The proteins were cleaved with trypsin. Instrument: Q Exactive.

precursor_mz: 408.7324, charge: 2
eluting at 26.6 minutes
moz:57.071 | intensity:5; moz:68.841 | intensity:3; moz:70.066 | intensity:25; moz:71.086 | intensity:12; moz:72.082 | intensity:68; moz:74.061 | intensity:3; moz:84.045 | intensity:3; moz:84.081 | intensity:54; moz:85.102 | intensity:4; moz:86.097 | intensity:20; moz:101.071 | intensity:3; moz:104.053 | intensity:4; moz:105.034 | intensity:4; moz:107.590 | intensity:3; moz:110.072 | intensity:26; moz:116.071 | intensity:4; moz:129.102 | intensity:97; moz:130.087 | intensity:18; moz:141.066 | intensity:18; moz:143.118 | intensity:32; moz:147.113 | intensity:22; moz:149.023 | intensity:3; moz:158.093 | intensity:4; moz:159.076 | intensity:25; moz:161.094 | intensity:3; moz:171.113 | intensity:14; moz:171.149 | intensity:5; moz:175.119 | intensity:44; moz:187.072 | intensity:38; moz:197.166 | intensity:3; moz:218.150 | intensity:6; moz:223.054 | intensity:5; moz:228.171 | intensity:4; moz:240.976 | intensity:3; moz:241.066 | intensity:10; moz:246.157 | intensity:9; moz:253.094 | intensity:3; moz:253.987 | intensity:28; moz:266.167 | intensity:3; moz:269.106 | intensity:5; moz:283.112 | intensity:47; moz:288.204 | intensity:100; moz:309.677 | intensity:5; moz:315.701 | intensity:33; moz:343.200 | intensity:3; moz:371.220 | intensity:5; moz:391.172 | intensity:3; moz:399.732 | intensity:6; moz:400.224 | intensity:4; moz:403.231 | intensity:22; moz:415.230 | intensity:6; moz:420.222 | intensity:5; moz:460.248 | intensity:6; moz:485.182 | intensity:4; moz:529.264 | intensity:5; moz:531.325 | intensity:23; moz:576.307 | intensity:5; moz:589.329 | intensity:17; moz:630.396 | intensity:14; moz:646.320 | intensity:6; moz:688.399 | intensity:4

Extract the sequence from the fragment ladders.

In neutral form, the 2+ precursor at m/z 408.7324 has a mass of 815.450 Da.

y ions in order from the C-terminus, measured from water plus a proton (19.018):
y1 175.119: +156.101 = R
y2 288.204: +113.085 = L/I
y3 403.231: +115.027 = D
y4 531.325: +128.094 = K
y5 630.396: +99.071 = V
Gap between the last y ion and the whole peptide (MH+): 186.06 = a gap that could be W, or A + D, or E + G

b series read N-terminus first; origin at a proton (1.007):
b(n) 187.072: +186.065 = a gap that could be W, or A + D, or E + G
b(n) 529.264: +342.192 = a gap that could be R + W
Step from the final b ion to the whole peptide (MH+ - H2O): 269.18 = a gap that could be L/I + R

From these steps alone: {186.065}VKDLR. L = Leu or Ile.

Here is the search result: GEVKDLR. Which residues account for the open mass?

GE weighs 186.064, for the gap of 186.065.
Total: 815.450 Da calculated, 815.450 Da from the precursor.

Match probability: 0.98
Ion assignments: y1+ at 175.12; y2+ at 288.20; y3+ at 403.23; y4+ at 531.33; y4++ at 266.17; y5+ at 630.40; y5++ at 315.70; b2+ at 187.07; b5+ at 529.26; y1-NH3+ at 158.09; y6-H2O++ at 371.22; a2+ at 159.08; p-H2O++ at 399.73; p-NH3++ at 400.22; int. VK at 228.17; int. VKD at 343.20; Imm-V at 72.08; Imm-E-H2O at 84.05; Imm-K-NH3 at 84.08; Imm-L/I at 86.10